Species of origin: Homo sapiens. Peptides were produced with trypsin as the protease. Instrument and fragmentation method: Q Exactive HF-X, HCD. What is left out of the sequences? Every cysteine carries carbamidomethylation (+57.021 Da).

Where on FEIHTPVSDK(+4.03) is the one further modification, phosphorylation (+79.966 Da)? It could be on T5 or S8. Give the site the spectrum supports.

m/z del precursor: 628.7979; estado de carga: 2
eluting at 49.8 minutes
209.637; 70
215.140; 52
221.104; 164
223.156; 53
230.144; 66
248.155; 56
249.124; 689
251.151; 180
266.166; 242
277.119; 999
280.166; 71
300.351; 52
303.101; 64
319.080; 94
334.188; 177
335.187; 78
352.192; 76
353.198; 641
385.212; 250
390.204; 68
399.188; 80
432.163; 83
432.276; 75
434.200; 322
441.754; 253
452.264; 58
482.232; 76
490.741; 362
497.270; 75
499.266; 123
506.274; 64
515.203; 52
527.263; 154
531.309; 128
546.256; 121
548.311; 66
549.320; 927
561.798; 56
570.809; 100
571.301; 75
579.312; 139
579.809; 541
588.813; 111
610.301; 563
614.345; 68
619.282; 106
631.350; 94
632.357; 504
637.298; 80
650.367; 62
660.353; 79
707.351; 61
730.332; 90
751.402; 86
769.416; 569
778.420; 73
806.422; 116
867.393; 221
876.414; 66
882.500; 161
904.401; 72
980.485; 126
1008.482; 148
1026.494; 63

y3 at 353.198, y5 at 549.320 and b7 at 904.401 will fit T5 but will not fit S8. Modified at T5: FEIHT(+79.97)PVSDK(+4.03).

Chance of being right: 99%
Peak identities: 223.156 (internal IH-CO) | 248.155 (y2-H2O) | 249.124 (a2) | 251.151 (internal IH) | 266.166 (y2) | 277.119 (b2) | 319.080 (internal HT(+79.97)) | 335.187 (y3-H2O) | 353.198 (y3) | 385.212 (y7-H3PO4++) | 390.204 (b3) | 399.188 (internal PVSD) | 432.163 (internal IHT(+79.97)) | 434.200 (y7++) | 441.754 (y8-H3PO4++) | 452.264 (y4) | 482.232 (y8-NH3++) | 490.741 (y8++) | 499.266 (a4) | 506.274 (y9-H3PO4++) | 515.203 (internal HT(+79.97)PV) | 527.263 (b4) | 531.309 (y5-H2O) | 546.256 (y9-H2O++) | 549.320 (y5) | 579.809 (parent-H3PO4++) | 610.301 (b5-H3PO4) | 632.357 (y6-H3PO4) | 707.351 (b6-H3PO4) | 730.332 (y6) | 769.416 (y7-H3PO4) | 806.422 (b7-H3PO4) | 867.393 (y7) | 882.500 (y8-H3PO4) | 904.401 (b7) | 980.485 (y8) | 1008.482 (b9-H3PO4)